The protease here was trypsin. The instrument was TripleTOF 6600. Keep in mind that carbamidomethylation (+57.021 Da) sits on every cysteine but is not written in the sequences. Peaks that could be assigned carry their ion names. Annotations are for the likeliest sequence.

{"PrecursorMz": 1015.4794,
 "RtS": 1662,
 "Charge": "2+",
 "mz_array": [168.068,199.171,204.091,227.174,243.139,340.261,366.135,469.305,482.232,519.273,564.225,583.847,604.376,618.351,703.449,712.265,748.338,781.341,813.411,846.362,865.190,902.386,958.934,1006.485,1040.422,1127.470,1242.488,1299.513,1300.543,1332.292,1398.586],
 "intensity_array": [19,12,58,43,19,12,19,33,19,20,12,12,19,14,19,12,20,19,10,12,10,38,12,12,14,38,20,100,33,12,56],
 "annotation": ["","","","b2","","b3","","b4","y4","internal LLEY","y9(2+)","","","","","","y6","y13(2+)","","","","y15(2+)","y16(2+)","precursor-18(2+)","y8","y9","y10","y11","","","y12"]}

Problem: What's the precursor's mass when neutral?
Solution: M = (m/z − 1.00728) × 2 = 2028.944 Da.

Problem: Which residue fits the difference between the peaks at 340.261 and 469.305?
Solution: The interval measures 129.044 and matches glutamate (E), residue mass 129.043.

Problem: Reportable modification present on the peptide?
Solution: None to report.

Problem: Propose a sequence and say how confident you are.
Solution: LLLEYVGDSYEEHSYGR (0.99)

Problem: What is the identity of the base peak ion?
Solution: mz=1299.513; ion=y11; description=the last 11 residues (GDSYEEHSYGR), charge 1+